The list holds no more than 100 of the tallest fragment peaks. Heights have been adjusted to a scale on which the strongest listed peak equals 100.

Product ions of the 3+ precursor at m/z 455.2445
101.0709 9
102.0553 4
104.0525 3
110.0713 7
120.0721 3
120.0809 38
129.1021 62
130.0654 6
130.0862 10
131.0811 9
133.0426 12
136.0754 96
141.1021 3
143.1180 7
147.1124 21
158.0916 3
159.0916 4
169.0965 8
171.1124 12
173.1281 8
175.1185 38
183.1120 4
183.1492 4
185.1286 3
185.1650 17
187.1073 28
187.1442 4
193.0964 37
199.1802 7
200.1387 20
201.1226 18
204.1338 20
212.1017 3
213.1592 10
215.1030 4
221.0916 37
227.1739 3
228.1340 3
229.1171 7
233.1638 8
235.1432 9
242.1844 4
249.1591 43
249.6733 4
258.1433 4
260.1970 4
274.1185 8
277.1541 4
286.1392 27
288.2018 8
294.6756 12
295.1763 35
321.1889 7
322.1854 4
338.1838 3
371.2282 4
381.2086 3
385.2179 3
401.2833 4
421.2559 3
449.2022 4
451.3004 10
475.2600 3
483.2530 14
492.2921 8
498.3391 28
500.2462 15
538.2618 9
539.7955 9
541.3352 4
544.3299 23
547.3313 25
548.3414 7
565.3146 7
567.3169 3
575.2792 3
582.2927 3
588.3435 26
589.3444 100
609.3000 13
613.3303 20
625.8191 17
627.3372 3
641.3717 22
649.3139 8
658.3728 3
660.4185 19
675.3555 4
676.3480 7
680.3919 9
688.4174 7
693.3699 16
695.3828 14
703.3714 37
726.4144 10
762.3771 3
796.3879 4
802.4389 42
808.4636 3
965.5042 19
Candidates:
1. IGDLYVDLRDGK | 99%
Chemical formula: C60H98N16O20
Calculated mass: 1362.7143 Da
Precursor error: -1.9 ppm
Explained intensity: 36%
Bonds covered: 10 of 11
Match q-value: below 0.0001
Peak annotations: 129.1021 -> y1-H2O, 130.0862 -> y1-NH3, 136.0754 -> immonium Y, 143.1180 -> a2, 147.1124 -> y1, 171.1124 -> b2, 187.1073 -> y2-NH3, 204.1338 -> y2, 258.1433 -> a3, 286.1392 -> b3, 294.6756 -> y5++, 381.2086 -> b4-H2O, 385.2179 -> internal DLR, 449.2022 -> internal GDLY, 475.2600 -> y4, 483.2530 -> y8++, 500.2462 -> internal DLRD, 539.7955 -> y9++, 588.3435 -> y5, 625.8191 -> y11++, 703.3714 -> y6, 802.4389 -> y7, 965.5042 -> y8

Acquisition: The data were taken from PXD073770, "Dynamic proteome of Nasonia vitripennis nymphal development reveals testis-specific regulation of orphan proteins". organism=Nasonia vitripennis. Tissues crushed in liquid nitrogen, lysed in PBS with 0.1% SDS and protease inhibitors; 15 µg short-run SDS-PAGE, single band in-gel reduced, alkylated, trypsin-digested; label-free nanoLC-MS/MS on Q Exactive HF. Proteolysis was carried out with trypsin. The instrument used was Q Exactive HF.